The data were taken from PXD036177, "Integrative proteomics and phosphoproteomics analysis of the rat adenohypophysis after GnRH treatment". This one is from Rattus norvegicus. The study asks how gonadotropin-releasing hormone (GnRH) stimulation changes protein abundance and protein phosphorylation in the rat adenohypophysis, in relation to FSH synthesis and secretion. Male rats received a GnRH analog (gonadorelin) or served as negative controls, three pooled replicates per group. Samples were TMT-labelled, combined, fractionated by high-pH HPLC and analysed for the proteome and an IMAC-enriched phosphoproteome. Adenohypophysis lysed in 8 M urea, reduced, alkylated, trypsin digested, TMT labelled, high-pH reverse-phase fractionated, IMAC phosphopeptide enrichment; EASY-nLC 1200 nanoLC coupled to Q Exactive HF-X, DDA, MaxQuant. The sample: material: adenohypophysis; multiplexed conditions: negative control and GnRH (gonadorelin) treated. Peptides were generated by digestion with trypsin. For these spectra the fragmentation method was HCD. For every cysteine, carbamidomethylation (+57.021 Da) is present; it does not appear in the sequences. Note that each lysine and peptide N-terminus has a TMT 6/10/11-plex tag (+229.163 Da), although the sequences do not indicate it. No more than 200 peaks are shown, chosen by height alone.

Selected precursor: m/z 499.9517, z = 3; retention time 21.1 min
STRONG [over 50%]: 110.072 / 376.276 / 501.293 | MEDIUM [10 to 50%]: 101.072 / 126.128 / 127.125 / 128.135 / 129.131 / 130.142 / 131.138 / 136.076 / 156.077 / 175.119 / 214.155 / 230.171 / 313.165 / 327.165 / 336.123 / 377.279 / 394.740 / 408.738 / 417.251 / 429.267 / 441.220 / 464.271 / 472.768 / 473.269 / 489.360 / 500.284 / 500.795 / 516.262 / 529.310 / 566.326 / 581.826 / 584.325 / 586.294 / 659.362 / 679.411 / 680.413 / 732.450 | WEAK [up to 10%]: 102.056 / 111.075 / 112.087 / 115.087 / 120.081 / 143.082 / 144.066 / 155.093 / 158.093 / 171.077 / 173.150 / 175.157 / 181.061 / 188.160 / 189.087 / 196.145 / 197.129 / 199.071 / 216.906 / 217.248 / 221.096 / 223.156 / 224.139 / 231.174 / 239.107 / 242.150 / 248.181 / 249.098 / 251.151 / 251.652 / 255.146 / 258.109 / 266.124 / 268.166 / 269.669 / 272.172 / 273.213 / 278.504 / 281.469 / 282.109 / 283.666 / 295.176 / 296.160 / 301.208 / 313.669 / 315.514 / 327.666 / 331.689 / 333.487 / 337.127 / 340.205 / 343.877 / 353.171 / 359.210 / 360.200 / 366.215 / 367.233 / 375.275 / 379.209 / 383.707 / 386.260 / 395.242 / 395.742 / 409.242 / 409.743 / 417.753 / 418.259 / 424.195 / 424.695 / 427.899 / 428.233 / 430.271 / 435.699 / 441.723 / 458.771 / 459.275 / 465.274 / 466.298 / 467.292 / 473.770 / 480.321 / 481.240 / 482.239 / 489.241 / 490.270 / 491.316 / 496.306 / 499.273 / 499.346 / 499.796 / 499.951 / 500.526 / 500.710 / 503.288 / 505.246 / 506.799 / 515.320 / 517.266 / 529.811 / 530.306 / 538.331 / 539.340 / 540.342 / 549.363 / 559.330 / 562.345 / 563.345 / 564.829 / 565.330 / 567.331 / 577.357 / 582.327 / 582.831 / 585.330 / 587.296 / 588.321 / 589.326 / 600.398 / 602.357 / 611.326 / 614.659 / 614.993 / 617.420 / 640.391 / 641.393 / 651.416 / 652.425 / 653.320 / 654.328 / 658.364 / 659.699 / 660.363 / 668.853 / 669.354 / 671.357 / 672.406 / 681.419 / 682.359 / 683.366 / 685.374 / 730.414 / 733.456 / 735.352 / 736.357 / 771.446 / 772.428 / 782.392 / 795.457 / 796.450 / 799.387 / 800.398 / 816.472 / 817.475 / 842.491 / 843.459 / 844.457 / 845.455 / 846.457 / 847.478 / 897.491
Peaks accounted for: 376.276 -> y1, 489.360 -> y2, 617.420 -> y3, 732.450 -> y4, 516.262 -> b3, 653.320 -> b4, 327.165 -> b4^2, 383.707 -> b5^2, 441.220 -> b6^2, 505.246 -> b7^2, 600.398 -> y3-NH3, 499.951 -> parent^3, 101.072 -> imm(Q), 110.072 -> imm(H), 230.171 -> whole tag, 126.128 -> reporter ion, 127.125 -> reporter ion, 128.135 -> reporter ion, 129.131 -> reporter ion, 130.142 -> reporter ion, 131.138 -> reporter ion, 111.075 -> imm(H) M+1, 231.174 -> whole tag M+1, 327.666 -> b4^2 M+1, 377.279 -> y1 M+1, 441.723 -> b6^2 M+1, 517.266 -> b3 M+1, 654.328 -> b4 M+1, 733.456 -> y4 M+1
Proposed sequence: GNDHLDQLK
Match confidence: firm, 99%
Mods: only the fixed ones; Chemical formula: C59[13C]8H110N16[15N]2O20; Theoretical neutral mass: 1496.8353 Da; Mass error: -1.3 ppm; Share of listed intensity explained: 35%; Cleavages seen: 6 of 8; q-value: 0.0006; Organism: Rattus norvegicus; Observed mass: 1496.833 Da; Residues whose order the peaks leave open: G1-D3